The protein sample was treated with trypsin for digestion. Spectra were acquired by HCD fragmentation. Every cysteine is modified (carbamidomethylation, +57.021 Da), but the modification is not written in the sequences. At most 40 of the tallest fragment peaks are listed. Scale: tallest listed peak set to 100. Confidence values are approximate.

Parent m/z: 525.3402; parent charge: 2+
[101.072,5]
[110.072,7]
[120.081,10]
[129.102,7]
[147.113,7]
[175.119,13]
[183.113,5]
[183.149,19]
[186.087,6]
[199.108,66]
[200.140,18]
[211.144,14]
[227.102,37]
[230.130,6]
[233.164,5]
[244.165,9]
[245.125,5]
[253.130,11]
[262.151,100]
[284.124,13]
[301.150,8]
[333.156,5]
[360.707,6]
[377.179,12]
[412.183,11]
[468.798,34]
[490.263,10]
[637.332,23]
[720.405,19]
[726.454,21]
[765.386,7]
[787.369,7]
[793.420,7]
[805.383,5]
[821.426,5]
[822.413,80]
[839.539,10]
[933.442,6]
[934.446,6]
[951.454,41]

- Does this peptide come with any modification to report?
  No, none.

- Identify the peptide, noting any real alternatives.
  1. IPISGKPLPK	secure

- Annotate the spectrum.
  129.102: y(1)-H2O
147.113: y(1)
183.149: a(2)
211.144: b(2)
244.165: y(2)
468.798: y(9) 2+
726.454: y(7)
839.539: y(8)

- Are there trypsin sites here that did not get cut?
  No, none.

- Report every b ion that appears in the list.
  b2.

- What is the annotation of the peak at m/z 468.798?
  m/z 468.798, ion y(9) 2+, the last 9 residues (PISGKPLPK), charge 2+.

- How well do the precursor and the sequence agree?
  A theoretical m/z of 525.3395 puts the error at +1.3 ppm.